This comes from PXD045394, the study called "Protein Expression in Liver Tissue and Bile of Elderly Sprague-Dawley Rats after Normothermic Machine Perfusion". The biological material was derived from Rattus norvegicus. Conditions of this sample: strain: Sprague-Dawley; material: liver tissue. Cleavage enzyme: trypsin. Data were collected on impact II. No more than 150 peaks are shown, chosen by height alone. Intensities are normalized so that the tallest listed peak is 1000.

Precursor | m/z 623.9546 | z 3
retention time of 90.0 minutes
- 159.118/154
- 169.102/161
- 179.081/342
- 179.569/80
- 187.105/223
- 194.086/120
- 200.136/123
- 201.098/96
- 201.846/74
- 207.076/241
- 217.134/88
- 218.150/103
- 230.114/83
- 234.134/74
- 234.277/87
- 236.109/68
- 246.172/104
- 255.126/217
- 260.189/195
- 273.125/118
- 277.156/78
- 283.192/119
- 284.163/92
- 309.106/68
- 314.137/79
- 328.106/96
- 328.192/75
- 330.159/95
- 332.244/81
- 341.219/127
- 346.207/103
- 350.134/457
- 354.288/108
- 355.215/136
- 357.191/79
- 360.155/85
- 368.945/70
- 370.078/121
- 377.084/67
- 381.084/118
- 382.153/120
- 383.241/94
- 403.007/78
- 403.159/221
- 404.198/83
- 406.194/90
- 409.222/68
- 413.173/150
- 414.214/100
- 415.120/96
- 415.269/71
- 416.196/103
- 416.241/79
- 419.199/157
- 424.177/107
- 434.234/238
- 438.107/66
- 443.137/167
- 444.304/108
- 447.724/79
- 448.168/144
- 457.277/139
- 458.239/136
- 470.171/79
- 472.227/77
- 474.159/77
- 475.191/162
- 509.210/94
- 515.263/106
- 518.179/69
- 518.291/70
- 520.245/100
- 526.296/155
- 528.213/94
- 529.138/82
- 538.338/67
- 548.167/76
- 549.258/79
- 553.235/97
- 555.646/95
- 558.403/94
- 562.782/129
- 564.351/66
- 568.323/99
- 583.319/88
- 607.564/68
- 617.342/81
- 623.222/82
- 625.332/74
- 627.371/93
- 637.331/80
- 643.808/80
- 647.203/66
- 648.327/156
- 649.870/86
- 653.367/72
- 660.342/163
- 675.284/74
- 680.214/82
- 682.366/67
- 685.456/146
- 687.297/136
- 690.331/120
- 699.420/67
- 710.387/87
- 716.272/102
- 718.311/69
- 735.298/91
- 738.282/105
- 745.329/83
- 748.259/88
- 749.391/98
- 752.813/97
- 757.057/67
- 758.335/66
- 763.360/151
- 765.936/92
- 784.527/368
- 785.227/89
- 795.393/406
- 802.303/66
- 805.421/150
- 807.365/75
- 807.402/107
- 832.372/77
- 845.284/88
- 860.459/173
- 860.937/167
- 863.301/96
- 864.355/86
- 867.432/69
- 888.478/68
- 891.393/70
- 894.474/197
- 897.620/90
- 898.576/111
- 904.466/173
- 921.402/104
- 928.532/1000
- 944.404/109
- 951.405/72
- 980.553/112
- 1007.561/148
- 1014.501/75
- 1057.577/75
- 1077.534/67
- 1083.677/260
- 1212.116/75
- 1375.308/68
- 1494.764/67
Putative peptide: DVGMDESEIVFVDWTK
ID confidence: probable, 90%
Formula: C83H124N18O29S; Error: -4.4 ppm; Backbone bonds with an ion: 7 of 15; Species: Rattus norvegicus; Observed mass: 1868.842 Da; Order taken from the database: D1-M4, E6-E8, I9-V10, W14-K16
Peak identities:
434.234	y3
549.258	y4
648.327	y5
795.393	y6
403.159	b4
518.179	b5
863.301	b8
845.284	b8-H2O
187.105	a2